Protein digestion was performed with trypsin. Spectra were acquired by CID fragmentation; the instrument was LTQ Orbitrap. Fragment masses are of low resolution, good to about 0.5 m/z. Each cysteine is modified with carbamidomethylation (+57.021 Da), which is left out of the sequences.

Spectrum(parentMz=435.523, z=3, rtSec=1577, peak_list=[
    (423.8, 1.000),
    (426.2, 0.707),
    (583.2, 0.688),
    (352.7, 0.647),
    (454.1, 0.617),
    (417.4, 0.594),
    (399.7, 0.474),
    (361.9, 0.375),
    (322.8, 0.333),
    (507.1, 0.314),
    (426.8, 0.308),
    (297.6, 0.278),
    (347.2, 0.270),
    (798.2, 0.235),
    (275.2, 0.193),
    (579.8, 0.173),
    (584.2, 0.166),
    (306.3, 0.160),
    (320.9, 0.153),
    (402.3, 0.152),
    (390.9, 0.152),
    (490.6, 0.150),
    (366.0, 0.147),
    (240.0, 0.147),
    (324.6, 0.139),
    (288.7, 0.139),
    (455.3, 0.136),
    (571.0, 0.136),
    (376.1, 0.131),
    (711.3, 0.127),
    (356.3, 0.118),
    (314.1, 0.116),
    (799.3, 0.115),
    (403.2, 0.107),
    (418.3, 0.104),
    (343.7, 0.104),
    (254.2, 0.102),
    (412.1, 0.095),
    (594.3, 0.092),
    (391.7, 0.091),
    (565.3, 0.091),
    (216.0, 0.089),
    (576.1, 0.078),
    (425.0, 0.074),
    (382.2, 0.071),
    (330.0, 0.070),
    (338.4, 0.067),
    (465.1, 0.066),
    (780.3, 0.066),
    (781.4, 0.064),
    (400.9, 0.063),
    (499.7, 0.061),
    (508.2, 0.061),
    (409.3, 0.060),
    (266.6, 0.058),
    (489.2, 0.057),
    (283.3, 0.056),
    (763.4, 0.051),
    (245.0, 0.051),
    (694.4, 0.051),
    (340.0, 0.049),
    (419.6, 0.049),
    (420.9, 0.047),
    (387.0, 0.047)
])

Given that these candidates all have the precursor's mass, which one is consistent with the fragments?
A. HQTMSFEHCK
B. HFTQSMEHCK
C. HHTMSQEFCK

HHTMSQEFCK, candidate C.

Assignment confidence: 99%
Labelled peaks: 254.2: b(4)²⁺, 275.2: b(2), 288.7: b(5)-H2O²⁺, 297.6: b(5)²⁺, 347.2: y(5)-H2O²⁺, 352.7: b(6)-H2O²⁺, 356.3: y(5)²⁺, 361.9: b(6)²⁺, 376.1: b(3), 399.7: y(6)²⁺, 426.2: b(7)²⁺, 454.1: y(3), 455.3: y(3)+i, 465.1: y(7)²⁺, 489.2: b(4)-H2O, 499.7: b(8)²⁺, 507.1: b(4), 508.2: b(4)+i, 579.8: b(9)²⁺, 583.2: y(4), 594.3: b(5), 711.3: y(5), 780.3: y(6)-H2O, 798.2: y(6), 799.3: y(6)+i